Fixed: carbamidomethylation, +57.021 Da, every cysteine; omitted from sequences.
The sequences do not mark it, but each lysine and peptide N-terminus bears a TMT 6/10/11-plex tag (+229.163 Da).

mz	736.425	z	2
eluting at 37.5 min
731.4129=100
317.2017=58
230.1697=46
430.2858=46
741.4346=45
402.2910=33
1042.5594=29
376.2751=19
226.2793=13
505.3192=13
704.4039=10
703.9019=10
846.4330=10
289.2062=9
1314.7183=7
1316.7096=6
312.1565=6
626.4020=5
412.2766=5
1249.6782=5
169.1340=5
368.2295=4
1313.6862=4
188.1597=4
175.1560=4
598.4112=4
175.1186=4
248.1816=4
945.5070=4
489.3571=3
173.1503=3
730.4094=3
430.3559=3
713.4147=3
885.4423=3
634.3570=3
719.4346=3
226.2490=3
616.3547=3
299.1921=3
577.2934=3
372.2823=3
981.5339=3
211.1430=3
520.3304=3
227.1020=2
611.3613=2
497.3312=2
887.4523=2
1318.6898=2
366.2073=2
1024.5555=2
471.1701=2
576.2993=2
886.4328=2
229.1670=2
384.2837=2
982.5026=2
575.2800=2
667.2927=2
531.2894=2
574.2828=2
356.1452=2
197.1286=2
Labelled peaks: 731.4129 -> y4; 317.2017 -> b1; 230.1697 -> tag ion; 430.2858 -> b2; 741.4346 -> b5; 402.2910 -> a2; 1042.5594 -> y7; 376.2751 -> y1; 505.3192 -> y2; 846.4330 -> y5; 289.2062 -> a1; 312.1565 -> internal PVD; 626.4020 -> b4; 412.2766 -> b2-H2O; 169.1340 -> internal PV-CO; 598.4112 -> a4; 945.5070 -> y6; 634.3570 -> y3; 616.3547 -> y3-H2O; 211.1430 -> internal IP; 227.1020 -> internal PE; 366.2073 -> y4(2+); 1024.5555 -> y7-H2O; 471.1701 -> internal DPEE; 667.2927 -> internal PVDPEE; 356.1452 -> internal PEE; 197.1286 -> internal PV
Candidates, best first:
#1 SIPVDPEEK	very high
Modifications: only the fixed ones
Formula: C60[13C]8H112N12[15N]2O21
Matched intensity: 77%
Backbone bonds with an ion: 8 of 8
Species: Homo sapiens
Measured neutral mass: 1470.835 Da
Stretches of unproven order: none

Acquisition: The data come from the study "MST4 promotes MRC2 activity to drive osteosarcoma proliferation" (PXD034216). Organism(s): Homo sapiens. Sample details: strain: SaOS-2; material: osteosarcoma cells; tmt mix: MST4 overexpression and empty vector control, three replicates each. The peptides come from proteins digested with trypsin. How were the spectra acquired? On Orbitrap Fusion, using HCD.